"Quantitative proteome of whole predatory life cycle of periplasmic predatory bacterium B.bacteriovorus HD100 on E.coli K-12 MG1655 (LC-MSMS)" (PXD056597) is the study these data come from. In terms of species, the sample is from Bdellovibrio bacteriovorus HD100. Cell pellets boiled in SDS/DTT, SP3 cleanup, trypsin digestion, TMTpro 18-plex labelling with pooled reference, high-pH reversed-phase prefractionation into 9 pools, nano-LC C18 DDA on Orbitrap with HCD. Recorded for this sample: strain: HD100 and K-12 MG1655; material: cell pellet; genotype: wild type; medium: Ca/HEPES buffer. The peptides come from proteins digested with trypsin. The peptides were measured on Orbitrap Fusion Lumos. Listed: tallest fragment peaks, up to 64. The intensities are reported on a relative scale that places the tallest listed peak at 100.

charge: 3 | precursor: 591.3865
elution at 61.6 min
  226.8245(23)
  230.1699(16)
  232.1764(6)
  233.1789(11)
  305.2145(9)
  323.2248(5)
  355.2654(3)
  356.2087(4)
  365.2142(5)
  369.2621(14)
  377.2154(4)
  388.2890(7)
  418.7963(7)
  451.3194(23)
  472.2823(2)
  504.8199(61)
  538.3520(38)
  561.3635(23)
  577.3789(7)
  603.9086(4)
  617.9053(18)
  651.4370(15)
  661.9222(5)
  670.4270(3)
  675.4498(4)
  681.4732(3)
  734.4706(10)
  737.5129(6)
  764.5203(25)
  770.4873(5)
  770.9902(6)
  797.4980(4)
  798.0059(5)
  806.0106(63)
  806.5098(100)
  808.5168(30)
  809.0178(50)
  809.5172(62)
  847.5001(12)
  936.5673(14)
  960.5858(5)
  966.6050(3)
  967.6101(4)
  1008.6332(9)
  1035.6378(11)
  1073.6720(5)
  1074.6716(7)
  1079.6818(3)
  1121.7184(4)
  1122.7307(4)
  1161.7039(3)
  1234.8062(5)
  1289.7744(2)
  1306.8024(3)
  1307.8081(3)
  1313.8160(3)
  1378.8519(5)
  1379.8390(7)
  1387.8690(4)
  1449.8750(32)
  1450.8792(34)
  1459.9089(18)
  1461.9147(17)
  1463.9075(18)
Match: (+304.21)-K(+304.21)VGDLISK(+304.21)
Reliability: 0.99
PTMs: a TMTpro tag on the N-terminus, a TMTpro tag on K1 and a TMTpro tag on K8
Mass error: -0.7 ppm
Intensity explained: 31%
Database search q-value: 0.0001
Neutral mass: 1771.138 Da
Peaks accounted for: {"305.2145": "whole tag", "369.2621": "b1++", "418.7963": "b2++", "451.3194": "y1", "504.8199": "b4++", "538.3520": "y2", "561.3635": "b5++", "617.9053": "b6++", "651.4370": "y3", "737.5129": "b1", "764.5203": "y4", "936.5673": "y6", "1008.6332": "b4", "1035.6378": "y7", "1121.7184": "b5", "1122.7307": "b5 isotope", "1234.8062": "b6"}